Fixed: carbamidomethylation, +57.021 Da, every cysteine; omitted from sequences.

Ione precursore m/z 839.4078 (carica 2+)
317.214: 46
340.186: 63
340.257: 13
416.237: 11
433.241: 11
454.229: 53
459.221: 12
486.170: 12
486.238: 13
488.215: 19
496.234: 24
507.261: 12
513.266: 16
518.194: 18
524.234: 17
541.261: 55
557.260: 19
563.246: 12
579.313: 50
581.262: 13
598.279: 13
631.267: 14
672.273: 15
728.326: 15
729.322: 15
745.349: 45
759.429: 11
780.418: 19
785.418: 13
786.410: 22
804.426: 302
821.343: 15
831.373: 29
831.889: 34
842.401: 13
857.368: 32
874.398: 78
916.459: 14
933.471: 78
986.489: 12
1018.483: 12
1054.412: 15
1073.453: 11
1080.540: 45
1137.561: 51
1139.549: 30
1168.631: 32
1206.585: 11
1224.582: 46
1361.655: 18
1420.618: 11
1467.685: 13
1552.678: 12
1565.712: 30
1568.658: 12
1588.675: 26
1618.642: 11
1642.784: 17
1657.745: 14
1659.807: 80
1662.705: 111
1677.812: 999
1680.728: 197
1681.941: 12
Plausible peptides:
1) PLENSGFEPGAFDGLK (99%)
Chemical formula: C76H112N18O25; Calculated monoisotopic mass: 1676.8046 Da; Error: -2.1 ppm; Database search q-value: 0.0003; Species: Homo sapiens; Measured neutral mass: 1676.801 Da; Peptide ends: one end was not made by the enzyme
Annotation: 317.214 y(3) | 340.186 b(3) | 454.229 b(4) | 488.215 int PGAFD | 513.266 a(5) | 524.234 b(5)-NH3 | 541.261 b(5) | 579.313 y(5) | 581.262 b(6)-NH3 | 598.279 b(6) | 728.326 b(7)-NH3 | 745.349 b(7) | 786.410 y(8)-H2O | 804.426 y(8) | 857.368 b(8)-NH3 | 874.398 b(8) | 916.459 y(9)-NH3 | 933.471 y(9) | 1080.540 y(10) | 1137.561 y(11) | 1206.585 y(12)-H2O | 1224.582 y(12) | 1467.685 y(14) | 1677.812 precursor

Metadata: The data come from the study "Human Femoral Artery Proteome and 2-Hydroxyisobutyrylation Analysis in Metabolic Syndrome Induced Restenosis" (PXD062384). The sample was taken from Homo sapiens. Digestion was done with trypsin. MS used: timsTOF Pro. Where isotope peaks gave a fragment's charge, it was converted to its singly charged m/z.